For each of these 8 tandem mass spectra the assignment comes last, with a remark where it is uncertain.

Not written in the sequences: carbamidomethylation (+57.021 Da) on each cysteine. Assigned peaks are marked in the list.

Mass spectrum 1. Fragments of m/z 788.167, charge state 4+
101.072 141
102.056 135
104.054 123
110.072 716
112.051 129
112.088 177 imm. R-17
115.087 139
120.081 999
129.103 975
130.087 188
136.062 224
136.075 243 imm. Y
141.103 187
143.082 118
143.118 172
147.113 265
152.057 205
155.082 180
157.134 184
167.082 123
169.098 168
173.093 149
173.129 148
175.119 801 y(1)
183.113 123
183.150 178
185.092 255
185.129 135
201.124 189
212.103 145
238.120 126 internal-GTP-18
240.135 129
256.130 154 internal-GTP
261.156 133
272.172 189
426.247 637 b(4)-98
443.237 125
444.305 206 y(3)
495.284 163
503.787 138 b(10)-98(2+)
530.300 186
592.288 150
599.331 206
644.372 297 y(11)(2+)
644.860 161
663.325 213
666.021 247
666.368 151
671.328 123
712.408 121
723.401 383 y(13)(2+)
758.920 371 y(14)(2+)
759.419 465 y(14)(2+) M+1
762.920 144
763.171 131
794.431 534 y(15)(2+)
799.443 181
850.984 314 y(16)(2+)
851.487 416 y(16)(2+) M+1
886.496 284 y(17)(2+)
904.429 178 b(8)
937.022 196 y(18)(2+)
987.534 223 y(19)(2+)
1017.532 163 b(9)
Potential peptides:
1) RSS[Phospho]IPPSVLSATTAIAAGTPGVYKPSDLRR with an M+1 precursor - 0.50
2) RS[Phospho]SIPPSVLSATTAIAAGTPGVYKPSDLRR with an M+1 precursor - 0.40
Same sequence; the site is what is uncertain.

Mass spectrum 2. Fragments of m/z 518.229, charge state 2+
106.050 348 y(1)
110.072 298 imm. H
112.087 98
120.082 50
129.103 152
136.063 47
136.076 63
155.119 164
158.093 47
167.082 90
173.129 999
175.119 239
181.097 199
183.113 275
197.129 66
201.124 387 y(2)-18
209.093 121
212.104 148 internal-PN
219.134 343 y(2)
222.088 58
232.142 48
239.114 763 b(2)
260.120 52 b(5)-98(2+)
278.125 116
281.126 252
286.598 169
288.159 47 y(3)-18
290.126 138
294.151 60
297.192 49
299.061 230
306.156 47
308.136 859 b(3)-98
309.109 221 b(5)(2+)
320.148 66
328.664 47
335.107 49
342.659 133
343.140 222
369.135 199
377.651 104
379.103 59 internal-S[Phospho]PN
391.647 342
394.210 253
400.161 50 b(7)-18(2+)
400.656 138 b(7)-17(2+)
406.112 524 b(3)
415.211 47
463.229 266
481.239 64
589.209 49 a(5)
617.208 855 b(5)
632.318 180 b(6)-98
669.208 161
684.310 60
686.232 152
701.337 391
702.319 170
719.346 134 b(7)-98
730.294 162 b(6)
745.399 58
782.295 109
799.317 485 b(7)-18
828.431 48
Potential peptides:
1) THS[Phospho]PNISIS - 0.99
Share of listed intensity explained: 48%

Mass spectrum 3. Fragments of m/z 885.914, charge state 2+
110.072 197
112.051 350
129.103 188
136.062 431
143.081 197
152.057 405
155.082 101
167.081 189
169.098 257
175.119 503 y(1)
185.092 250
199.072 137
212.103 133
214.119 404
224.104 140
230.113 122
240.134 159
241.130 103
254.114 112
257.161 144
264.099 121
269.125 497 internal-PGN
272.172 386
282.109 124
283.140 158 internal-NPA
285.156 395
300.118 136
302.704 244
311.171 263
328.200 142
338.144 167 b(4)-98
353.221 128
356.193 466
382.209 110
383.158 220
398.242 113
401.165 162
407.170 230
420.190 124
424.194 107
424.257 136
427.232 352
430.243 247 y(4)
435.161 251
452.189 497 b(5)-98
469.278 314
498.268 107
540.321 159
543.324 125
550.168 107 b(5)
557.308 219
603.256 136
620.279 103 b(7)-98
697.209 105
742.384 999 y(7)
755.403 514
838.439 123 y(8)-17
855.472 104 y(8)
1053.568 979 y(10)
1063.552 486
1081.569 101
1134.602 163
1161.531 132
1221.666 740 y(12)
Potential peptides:
1) NS[Phospho]PGNPAPTIPSQPSAR - 0.90
Share of listed intensity explained: 33%

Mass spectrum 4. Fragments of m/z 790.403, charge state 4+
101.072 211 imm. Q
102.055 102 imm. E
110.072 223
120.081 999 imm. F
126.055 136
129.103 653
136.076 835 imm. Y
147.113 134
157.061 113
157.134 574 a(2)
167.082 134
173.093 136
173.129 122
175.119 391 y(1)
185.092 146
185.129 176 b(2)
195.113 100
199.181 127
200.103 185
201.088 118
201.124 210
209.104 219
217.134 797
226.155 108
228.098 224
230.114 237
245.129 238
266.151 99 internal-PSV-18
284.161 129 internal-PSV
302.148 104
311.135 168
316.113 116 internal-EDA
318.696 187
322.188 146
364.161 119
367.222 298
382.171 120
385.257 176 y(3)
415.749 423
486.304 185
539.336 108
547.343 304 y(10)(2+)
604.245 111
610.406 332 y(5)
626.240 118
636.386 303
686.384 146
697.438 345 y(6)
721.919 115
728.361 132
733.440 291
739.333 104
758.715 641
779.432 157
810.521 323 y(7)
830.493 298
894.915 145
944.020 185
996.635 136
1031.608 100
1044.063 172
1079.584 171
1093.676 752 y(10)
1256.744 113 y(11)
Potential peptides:
1) ALPFGSEDARS[Phospho]PTYVTQYPSVLSPKPLR with an M+2 precursor - 0.35
2) ALPFGSEDARSPTY[Phospho]VTQYPSVLSPKPLR with an M+2 precursor - 0.25
3) ALPFGS[Phospho]EDARSPTYVTQYPSVLSPKPLR with an M+2 precursor - 0.15
4) ALPFGSEDARSPT[Phospho]YVTQYPSVLSPKPLR with an M+2 precursor - 0.05
Same sequence; the site is what is uncertain.

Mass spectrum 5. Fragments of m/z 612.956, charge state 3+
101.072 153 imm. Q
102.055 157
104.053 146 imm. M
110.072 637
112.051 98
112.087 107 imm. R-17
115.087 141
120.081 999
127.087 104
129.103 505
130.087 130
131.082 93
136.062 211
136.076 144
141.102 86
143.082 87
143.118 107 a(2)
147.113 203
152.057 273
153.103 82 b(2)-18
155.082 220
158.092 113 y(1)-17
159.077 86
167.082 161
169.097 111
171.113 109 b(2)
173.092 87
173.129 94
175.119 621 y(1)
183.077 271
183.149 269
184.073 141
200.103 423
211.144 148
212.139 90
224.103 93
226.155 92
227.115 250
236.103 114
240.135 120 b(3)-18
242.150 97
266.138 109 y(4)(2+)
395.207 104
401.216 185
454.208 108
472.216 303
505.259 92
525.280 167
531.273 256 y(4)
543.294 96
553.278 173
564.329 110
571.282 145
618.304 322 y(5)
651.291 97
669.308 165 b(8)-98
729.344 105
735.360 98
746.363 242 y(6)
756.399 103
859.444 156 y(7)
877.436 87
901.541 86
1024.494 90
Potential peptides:
1) AVSPGMGS[Phospho]PILQSPMQR with an M+1 precursor - 0.45
2) AVS[Phospho]PGMGSPILQSPMQR with an M+1 precursor - 0.45
Same sequence; the site is what is uncertain.

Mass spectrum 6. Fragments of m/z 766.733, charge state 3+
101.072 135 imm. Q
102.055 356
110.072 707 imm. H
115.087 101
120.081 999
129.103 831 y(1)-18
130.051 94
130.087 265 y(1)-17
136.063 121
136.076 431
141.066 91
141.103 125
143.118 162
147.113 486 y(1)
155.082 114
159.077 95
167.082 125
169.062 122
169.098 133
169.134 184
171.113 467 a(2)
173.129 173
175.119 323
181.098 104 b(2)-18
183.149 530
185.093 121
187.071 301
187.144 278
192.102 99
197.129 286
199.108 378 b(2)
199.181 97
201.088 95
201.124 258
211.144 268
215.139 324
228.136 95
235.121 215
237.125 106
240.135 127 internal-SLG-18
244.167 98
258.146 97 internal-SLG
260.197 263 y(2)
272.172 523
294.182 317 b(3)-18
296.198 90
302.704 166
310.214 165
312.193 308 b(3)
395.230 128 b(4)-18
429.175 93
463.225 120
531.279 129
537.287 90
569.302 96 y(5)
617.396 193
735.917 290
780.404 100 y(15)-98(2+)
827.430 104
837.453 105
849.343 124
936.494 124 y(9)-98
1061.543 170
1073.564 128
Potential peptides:
1) TPITLLSLGTQHANIS[Phospho]HGDLK with an M+2 precursor - 0.80

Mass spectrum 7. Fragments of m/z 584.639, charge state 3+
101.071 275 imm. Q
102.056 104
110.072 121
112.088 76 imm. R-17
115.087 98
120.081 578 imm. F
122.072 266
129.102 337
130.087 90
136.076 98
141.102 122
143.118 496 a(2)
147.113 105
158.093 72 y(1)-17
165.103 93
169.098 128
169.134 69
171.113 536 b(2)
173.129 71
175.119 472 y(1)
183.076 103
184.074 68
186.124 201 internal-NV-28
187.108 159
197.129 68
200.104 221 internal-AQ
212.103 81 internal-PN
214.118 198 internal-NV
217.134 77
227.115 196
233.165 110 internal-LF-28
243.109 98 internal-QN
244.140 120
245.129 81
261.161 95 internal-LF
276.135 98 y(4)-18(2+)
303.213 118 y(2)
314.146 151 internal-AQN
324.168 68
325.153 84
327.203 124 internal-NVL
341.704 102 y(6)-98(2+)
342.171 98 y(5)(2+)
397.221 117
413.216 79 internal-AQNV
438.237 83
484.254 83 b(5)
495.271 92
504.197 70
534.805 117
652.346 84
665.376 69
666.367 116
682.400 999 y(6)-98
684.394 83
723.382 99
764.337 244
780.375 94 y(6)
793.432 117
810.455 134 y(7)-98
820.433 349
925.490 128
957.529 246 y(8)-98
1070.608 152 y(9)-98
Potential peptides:
1) VAAQNVLFQPNVS[Phospho]KR with an M+1 precursor - 0.99
Share of listed intensity explained: 57%

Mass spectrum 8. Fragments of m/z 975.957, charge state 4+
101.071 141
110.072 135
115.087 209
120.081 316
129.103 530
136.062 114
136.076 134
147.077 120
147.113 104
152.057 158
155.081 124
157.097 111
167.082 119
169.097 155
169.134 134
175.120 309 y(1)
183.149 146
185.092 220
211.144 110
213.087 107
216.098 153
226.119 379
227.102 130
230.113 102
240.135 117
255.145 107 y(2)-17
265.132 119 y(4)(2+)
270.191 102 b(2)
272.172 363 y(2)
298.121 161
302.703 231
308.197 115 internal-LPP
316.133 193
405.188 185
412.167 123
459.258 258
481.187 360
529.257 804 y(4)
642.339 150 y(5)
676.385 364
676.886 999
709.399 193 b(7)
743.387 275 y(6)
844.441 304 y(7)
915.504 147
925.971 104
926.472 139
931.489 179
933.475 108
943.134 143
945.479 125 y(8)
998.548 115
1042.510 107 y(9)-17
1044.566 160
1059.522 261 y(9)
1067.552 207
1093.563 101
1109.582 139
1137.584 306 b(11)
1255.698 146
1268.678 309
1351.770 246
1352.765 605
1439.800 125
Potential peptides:
1) RLPPSASPETTPPS[Phospho]PSPEKEDTDETINTTTLPCPR with an M+2 precursor - 0.35
2) RLPPSASPETTPPSPS[Phospho]PEKEDTDETINTTTLPCPR with an M+2 precursor - 0.30
3) RLPPSASPETT[Phospho]PPSPSPEKEDTDETINTTTLPCPR with an M+2 precursor - 0.05
Same sequence; the site is what is uncertain.

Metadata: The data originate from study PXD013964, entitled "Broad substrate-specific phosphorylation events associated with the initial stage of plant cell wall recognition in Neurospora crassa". In terms of species, the sample is from Neurospora crassa. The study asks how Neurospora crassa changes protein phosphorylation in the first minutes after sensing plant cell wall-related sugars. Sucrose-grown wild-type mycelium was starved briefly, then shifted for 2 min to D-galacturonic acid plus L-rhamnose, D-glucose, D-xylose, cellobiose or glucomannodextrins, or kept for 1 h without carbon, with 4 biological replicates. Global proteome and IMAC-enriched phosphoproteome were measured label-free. Digested with trypsin. Tandem mass spectra were obtained on Q Exactive.